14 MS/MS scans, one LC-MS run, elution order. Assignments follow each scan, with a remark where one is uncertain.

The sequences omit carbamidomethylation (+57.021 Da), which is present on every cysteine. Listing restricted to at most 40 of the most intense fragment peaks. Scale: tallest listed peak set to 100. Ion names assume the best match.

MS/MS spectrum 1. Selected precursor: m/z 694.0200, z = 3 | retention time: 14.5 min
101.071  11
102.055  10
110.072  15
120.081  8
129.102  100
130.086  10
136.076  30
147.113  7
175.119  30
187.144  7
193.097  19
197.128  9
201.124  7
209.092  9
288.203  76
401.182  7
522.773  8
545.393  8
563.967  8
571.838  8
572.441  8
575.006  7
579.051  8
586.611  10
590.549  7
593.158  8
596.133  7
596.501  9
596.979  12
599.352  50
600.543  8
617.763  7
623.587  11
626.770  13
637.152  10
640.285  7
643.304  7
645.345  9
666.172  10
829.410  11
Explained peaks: 175.119 y(1) +R, 288.203 y(2) +L, 599.352 y(5) +PVD, 829.410 y(7) +DD, 209.092 b(2)-H2O, 102.055 a(1), 136.076 immonium Y
Top hit: EPGYKAEGKYKDDPVDLR - weak

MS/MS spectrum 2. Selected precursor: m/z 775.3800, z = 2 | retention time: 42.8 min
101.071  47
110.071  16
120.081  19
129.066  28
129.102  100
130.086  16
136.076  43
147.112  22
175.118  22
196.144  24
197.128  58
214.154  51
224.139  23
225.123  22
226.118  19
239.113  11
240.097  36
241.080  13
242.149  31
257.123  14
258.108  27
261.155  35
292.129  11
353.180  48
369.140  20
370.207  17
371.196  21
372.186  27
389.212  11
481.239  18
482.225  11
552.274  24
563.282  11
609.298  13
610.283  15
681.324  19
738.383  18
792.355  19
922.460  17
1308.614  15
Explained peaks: 147.112 y(1) +K, 261.155 y(2) +N, 389.212 y(3) +Q, 552.274 y(4) +Y, 681.324 y(5) +E, 922.460 y(7) +LQ, 1308.614 y(10) +QQ[+0.9840]E, 242.149 b(2) +QL, 370.207 b(3) +Q, 129.102 y(1)-H2O, 130.086 y(1)-NH3, 372.186 y(3)-NH3, 792.355 y(6)-NH3, 224.139 b(2)-H2O, 225.123 b(2)-NH3, 353.180 b(3)-NH3, 481.239 b(4)-H2O, 482.225 b(4)-NH3, 610.283 b(5)-H2O, 101.071 a(1), 214.154 a(2), 258.108 int. QQ[+0.9840], 292.129 int. YQ, 136.076 immonium Y
Top hit: QLQQ[+0.9840]ELQEYQNK - moderate; alternatively QLQ[+0.9840]QELQEYQNK - very weak
Same sequence; the site is what is uncertain.

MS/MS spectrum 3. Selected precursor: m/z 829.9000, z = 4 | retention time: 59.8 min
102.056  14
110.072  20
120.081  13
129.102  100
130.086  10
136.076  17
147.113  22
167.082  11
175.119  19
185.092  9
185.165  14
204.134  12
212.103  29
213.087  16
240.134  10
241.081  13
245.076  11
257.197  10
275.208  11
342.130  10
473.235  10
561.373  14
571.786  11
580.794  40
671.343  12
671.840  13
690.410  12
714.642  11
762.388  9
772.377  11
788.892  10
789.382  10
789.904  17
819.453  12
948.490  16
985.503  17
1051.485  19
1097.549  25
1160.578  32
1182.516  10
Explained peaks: 147.113 y(1) +K, 275.208 y(2) +K, 561.373 y(5) +SAK, 690.410 y(6) +E, 819.453 y(7) +E, 948.490 y(8) +E, 1160.578 y(10) +PD, 580.794 y(10)²⁺, 129.102 y(1)-H2O, 130.086 y(1)-NH3, 257.197 y(2)-H2O, 571.786 y(10)-H2O²⁺, 342.130 int. PDE, 102.056 immonium E
Top hit: SGPNTQNEDIEKEVKEEIDPDEEESAKKK selected as M+1 - strong
Cleavages seen: 7 of 28

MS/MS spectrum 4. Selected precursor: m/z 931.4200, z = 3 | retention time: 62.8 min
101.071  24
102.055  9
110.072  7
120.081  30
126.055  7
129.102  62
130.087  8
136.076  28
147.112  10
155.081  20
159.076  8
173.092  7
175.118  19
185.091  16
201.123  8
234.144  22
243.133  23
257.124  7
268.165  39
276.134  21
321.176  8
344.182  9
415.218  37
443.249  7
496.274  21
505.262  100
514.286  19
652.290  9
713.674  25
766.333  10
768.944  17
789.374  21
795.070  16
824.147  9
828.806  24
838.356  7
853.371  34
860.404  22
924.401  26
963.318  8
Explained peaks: 147.112 y(1) +K, 234.144 y(2) +S, 321.176 y(3) +S, 505.262 y(5) +PS, 652.290 y(6) +M[+15.9949], 766.333 y(7) +N, 853.371 y(8) +S, 924.401 y(9) +A, 173.092 b(2) +AT, 415.218 b(4) +IE, 514.286 b(5) +V, 129.102 y(1)-H2O, 130.087 y(1)-NH3, 789.374 y(8)-CH4SO, 860.404 y(9)-CH4SO, 155.081 b(2)-H2O, 268.165 b(3)-H2O, 496.274 b(5)-H2O, 159.076 int. SA, 185.091 int. PS, 243.133 int. IE, 257.124 int. QQ, 276.134 int. FQ, 344.182 int. TIE, 443.249 int. TIEV, 101.071 immonium Q, 102.055 immonium E, 120.081 immonium F
Top hit: ATIEVFQQSAETGSSSGSTASNM[+15.9949]PSSSK - strong
Cleavages seen: 11 of 27

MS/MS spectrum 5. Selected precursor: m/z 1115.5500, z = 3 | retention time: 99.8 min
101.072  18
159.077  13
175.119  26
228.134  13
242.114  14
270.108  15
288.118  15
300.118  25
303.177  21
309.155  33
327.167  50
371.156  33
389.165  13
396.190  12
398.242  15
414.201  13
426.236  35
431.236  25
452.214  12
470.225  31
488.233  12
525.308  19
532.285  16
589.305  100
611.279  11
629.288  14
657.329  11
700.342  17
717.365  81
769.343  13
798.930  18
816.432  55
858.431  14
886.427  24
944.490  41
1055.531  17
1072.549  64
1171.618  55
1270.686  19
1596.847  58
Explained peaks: 175.119 y(1) +R, 303.177 y(2) +Q, 431.236 y(3) +Q, 532.285 y(4) +T, 589.305 y(5) +G, 717.365 y(6) +Q, 816.432 y(7) +V, 944.490 y(8) +Q, 1072.549 y(9) +Q, 1171.618 y(10) +V, 1270.686 y(11) +V, 1596.847 y(14) +PTQ, 798.930 y(14)²⁺, 159.077 b(2) +AS, 288.118 b(3) +E, 389.165 b(4) +T, 488.233 b(5) +V, 700.342 y(6)-NH3, 1055.531 y(9)-NH3, 270.108 b(3)-H2O, 371.156 b(4)-H2O, 470.225 b(5)-H2O, 228.134 int. QV, 242.114 int. SPG, 309.155 int. PTQ-H2O, 327.167 int. PTQ, 414.201 int. PGSTA, 426.236 int. VPTQ, 101.072 immonium Q
Top hit: ASETVSEASPGSTASQTGVPTQVVQQVQGTQQR selected as M+1 - strong
Cleavages seen: 16 of 32

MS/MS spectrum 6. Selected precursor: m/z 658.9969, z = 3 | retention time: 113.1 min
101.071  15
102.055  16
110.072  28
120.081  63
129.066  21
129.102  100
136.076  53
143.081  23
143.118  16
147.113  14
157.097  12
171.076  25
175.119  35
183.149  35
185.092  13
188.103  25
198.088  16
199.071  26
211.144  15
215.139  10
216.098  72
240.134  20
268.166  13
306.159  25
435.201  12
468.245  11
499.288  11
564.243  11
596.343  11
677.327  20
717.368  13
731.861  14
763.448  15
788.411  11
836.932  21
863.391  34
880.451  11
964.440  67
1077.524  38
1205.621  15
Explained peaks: 175.119 y(1) +R, 306.159 y(2) +M, 435.201 y(3) +E, 564.243 y(4) +E, 677.327 y(5) +L, 863.391 y(7) +GE, 964.440 y(8) +T, 1077.524 y(9) +I, 1205.621 y(10) +K, 731.861 y(13)²⁺ +GAE, 788.411 y(14)²⁺ +L, 836.932 y(15)²⁺ +P, 880.451 y(16)²⁺ +S, 216.098 b(2) +NT, 198.088 b(2)-H2O, 199.071 b(2)-NH3, 188.103 a(2), 101.071 int. GA-CO, 129.066 int. GA, 157.097 int. SP-CO, 183.149 int. PL-CO, 185.092 int. SP, 211.144 int. PL, 215.139 int. IT, 268.166 int. PLG, 468.245 int. PLGAE, 596.343 int. PLGAEK, 102.055 immonium E
Top hit: NTSPLGAEKITGELEEMR - very strong
Cleavages seen: 13 of 17

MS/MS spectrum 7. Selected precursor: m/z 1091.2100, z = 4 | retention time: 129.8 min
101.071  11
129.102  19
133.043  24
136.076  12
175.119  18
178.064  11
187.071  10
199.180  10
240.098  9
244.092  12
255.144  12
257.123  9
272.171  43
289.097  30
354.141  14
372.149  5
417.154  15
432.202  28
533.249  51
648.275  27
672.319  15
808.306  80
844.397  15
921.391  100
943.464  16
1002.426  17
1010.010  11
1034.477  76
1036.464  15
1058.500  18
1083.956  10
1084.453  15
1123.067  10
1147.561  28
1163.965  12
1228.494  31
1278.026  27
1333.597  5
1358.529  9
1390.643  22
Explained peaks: 175.119 y(1) +R, 272.171 y(2) +P, 432.202 y(3) +C, 533.249 y(4) +T, 648.275 y(5) +D, 808.306 y(6) +C, 921.391 y(7) +L, 1034.477 y(8) +I, 1147.561 y(9) +I, 1390.643 y(12) +GGE, 672.319 b(6), 844.397 b(8) +TA, 943.464 b(9) +V, 1058.500 b(10) +D, 1002.426 b(18)²⁺, 1083.956 b(19)²⁺ +Y, 1163.965 b(20)²⁺ +C, 1228.494 b(21)²⁺ +E, 1278.026 b(22)²⁺ +V, 255.144 y(2)-NH3, 187.071 int. GE, 244.092 int. QD, 289.097 int. CQ, 354.141 int. TDH, 372.149 int. QQ[+0.9840]GG, 101.071 immonium Q, 133.043 immonium C(cam), 136.076 immonium Y, 1084.453 b(19)²⁺+i
Top hit: KGEEEVTAVDGYETDHQDYCEVCQQ[+0.9840]GGEIILCDTCPR - weak; alternatively KGEEEVTAVDGYETDHQDYCEVCQ[+0.9840]QGGEIILCDTCPR - very weak; alternatively KGEEEVTAVDGYETDHQDYCEVCQQGGEIILCDTCPR selected as M+1 - very weak

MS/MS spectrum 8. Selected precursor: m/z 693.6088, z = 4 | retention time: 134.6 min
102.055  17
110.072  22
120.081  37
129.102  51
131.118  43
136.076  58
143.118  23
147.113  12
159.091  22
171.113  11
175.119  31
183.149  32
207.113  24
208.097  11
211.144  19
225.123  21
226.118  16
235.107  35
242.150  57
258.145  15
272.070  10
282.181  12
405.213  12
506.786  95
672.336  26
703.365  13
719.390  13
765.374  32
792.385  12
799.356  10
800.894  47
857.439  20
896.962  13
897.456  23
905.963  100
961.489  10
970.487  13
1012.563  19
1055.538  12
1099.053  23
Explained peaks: 175.119 y(1) +R, 1012.563 y(9), 506.786 y(9)²⁺, 672.336 y(12)²⁺ +SED, 765.374 y(13)²⁺ +W, 800.894 y(14)²⁺ +A, 857.439 y(15)²⁺ +L, 905.963 y(16)²⁺ +P, 970.487 y(17)²⁺ +E, 1055.538 y(19)²⁺ +GL, 1099.053 y(20)²⁺ +S, 242.150 b(2) +LQ, 405.213 b(3) +Y, 792.385 y(14)-NH3²⁺, 896.962 y(16)-H2O²⁺, 897.456 y(16)-NH3²⁺, 225.123 b(2)-NH3, 143.118 int. AV-CO, 171.113 int. AV, 183.149 int. PL-CO, 207.113 int. YA-CO, 211.144 int. PL, 235.107 int. YA, 258.145 int. AVS, 282.181 int. PLA, 102.055 immonium E, 110.072 immonium H, 136.076 immonium Y, 159.091 immonium W
Top hit: LQYAVSGLEPLAWSEDHRVSVSTAR - very strong
Cleavages seen: 12 of 24

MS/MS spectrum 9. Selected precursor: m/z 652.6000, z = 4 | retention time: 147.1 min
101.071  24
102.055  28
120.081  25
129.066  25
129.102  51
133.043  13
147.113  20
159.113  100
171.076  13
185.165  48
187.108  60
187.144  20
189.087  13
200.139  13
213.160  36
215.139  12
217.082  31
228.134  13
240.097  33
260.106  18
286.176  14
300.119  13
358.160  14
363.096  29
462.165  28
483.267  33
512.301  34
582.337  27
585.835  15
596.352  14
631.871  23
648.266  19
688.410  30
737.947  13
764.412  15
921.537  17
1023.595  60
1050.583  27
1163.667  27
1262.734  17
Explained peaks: 147.113 y(1) +K, 921.537 y(7), 1050.583 y(8) +E, 1163.667 y(9) +I, 582.337 y(9)²⁺, 1262.734 y(10) +V, 631.871 y(10)²⁺, 688.410 y(11)²⁺ +I, 737.947 y(12)²⁺ +V, 187.108 b(2) +SV, 286.176 b(3) +V, 648.266 b(6) +CSD, 129.102 y(1)-H2O, 159.113 a(2), 363.096 int. CSD, 462.165 int. VCSD, 101.071 immonium Q, 102.055 immonium E, 120.081 immonium F, 133.043 immonium C(cam)
Top hit: SVVCSDVEQQVIVIEEEKKFLK selected as M+1 - strong
Cleavages seen: 10 of 21

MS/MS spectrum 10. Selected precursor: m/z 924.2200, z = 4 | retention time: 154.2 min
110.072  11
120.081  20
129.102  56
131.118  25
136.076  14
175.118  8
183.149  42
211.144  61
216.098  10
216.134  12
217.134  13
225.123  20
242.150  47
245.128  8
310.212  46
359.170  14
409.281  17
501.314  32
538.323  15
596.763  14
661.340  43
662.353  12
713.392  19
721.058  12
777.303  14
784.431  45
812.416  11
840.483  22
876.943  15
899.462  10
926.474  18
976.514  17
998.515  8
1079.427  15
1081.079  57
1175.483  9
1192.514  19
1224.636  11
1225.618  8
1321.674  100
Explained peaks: 175.118 y(1) +R, 501.314 y(4) +KTP, 713.392 y(6) +PD, 784.431 y(7) +A, 899.462 y(8) +D, 998.515 y(9) +V, 1224.636 y(11) +PE, 1321.674 y(12) +P, 661.340 y(12)²⁺, 812.416 y(15)²⁺ +SSK, 876.943 y(16)²⁺ +E, 926.474 y(17)²⁺ +V, 1081.079 y(20)²⁺ +PLV, 721.058 y(20)³⁺, 242.150 b(2) +LQ, 225.123 b(2)-NH3, 183.149 int. PL-CO, 211.144 int. PL, 216.134 int. SK, 217.134 int. PF-CO, 245.128 int. PF, 310.212 int. LVP, 359.170 int. PFN, 409.281 int. VPLV, 538.323 int. PLVVE, 120.081 immonium F
Top hit: LQPFNSSEDSTN[+0.9840]LVPLVVESSKPPEVDAPDKTPR - very weak; alternatively LQPFN[+0.9840]SSEDSTNLVPLVVESSKPPEVDAPDKTPR - very weak; alternatively LQPFNSSEDSTNLVPLVVESSKPPEVDAPDKTPR selected as M+1 - very weak

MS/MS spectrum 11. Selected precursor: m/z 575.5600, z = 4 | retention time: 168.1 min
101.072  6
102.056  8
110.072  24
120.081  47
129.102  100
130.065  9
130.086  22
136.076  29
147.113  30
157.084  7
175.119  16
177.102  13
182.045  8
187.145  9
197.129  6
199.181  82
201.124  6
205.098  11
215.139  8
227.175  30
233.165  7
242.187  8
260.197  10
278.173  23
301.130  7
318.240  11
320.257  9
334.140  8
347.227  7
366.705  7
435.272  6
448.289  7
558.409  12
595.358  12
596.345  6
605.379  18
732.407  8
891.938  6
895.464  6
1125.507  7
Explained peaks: 147.113 y(1) +K, 260.197 y(2) +I, 347.227 y(3) +S, 732.407 y(6) +HFT, 366.705 y(6)²⁺, 895.464 y(7) +Y, 1125.507 y(9) +DD, 227.175 b(2) +IL, 129.102 y(1)-H2O, 130.086 y(1)-NH3, 242.187 y(2)-H2O, 199.181 a(2), 177.102 int. GF-CO, 201.124 int. SI, 205.098 int. GF, 301.130 int. YH, 334.140 int. GFE, 102.056 immonium E, 110.072 immonium H, 120.081 immonium F, 136.076 immonium Y
Top hit: ILLLKGFELM[+15.9949]DDYHFTSIK - strong
Cleavages seen: 7 of 18

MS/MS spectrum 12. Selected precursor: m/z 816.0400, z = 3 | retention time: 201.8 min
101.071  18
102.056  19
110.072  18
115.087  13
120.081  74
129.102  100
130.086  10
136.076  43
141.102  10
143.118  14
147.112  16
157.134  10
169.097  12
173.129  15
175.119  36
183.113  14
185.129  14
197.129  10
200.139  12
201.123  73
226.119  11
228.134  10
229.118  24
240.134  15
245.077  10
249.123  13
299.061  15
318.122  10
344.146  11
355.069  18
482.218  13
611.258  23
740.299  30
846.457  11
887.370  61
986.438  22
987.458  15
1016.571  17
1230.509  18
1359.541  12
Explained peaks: 175.119 y(1) +R, 482.218 y(3) +FC, 611.258 y(4) +E, 740.299 y(5) +E, 887.370 y(6) +F, 986.438 y(7) +V, 1230.509 y(9) +DE, 1359.541 y(10) +E, 229.118 b(2) +DL, 318.122 y(2)-NH3, 201.123 a(2), 200.139 int. QV-CO, 228.134 int. QV, 245.077 int. ED, 344.146 int. VED, 101.071 immonium Q, 102.056 immonium E, 120.081 immonium F
Top hit: DLKEKMNQVEDEVFEEFCR selected as M+1 - strong
Cleavages seen: 9 of 18

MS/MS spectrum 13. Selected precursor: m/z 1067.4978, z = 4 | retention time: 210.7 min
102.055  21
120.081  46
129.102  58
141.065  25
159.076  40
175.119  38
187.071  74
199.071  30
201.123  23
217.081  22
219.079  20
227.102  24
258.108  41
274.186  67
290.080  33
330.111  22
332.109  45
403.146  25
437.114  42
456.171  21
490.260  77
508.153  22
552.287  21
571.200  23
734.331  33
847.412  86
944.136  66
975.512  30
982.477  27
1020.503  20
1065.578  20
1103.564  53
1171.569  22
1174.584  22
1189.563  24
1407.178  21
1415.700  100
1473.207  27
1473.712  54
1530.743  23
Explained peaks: 175.119 y(1) +R, 274.186 y(2) +V, 490.260 y(4) +SE, 734.331 y(6) +ED, 847.412 y(7) +L, 975.512 y(8) +K, 1103.564 y(10) +GA, 552.287 y(10)²⁺, 1189.563 y(21)²⁺, 1415.700 y(25)²⁺, 944.136 y(25)³⁺, 1473.207 y(26)²⁺ +D, 982.477 y(26)³⁺, 187.071 b(2) +GE, 258.108 b(3) +A, 1407.178 y(25)-NH3²⁺, 456.171 b(5)-H2O, 571.200 b(6)-H2O, 159.076 a(2), 199.071 int. SE-H2O, 217.081 int. SE, 219.079 int. M[+15.9949]A, 227.102 int. PE, 290.080 int. CE, 332.109 int. SED, 403.146 int. ASED, 437.114 int. CEM[+15.9949], 508.153 int. CEM[+15.9949]A, 102.055 immonium E, 120.081 immonium F, 1473.712 y(26)²⁺+i
Top hit: GEASEDLCEM[+15.9949]ALDPELLLLRDDGEEEFAGAKLEDSEVR - strong
Cleavages seen: 12 of 37

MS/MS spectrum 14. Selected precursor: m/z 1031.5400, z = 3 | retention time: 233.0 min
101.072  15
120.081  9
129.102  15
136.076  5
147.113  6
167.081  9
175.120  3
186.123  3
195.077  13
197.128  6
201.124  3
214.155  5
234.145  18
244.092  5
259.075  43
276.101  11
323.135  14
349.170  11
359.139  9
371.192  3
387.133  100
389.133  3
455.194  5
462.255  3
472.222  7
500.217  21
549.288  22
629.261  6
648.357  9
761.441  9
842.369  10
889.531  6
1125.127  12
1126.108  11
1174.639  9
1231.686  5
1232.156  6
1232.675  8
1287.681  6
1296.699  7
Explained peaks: 147.113 y(1) +K, 234.145 y(2) +S, 349.170 y(3) +D, 462.255 y(4) +I, 549.288 y(5) +S, 648.357 y(6) +V, 761.441 y(7) +L, 889.531 y(8) +K, 1125.127 y(20)²⁺, 1174.639 y(21)²⁺ +V, 1232.156 y(22)²⁺ +N[+0.9840], 1296.699 y(23)²⁺ +E, 129.102 y(1)-H2O, 1287.681 y(23)-H2O²⁺, 101.072 a(1), 371.192 int. QLE, 120.081 immonium F
Top hit: QMQLEN[+0.9840]VSVALEFLDRESIKLVSIDSK - moderate; alternatively QMQ[+0.9840]LENVSVALEFLDRESIKLVSIDSK - very weak; alternatively Q[+0.9840]MQLENVSVALEFLDRESIKLVSIDSK - very weak
Same sequence; the site is what is uncertain.

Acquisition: The sample was sourced from Homo sapiens. Nuclear protein extracts of untreated PBMCs, split into four fractions, digested and analysed by LC-MS/MS on a Q Exactive high-resolution mass spectrometer. Recorded for this sample: material: peripheral blood mononuclear cells; treatment: untreated control; extract: nuclear proteins; method: Q Exactive LC-MS/MS. Digestion: trypsin. Precursors were fragmented using HCD.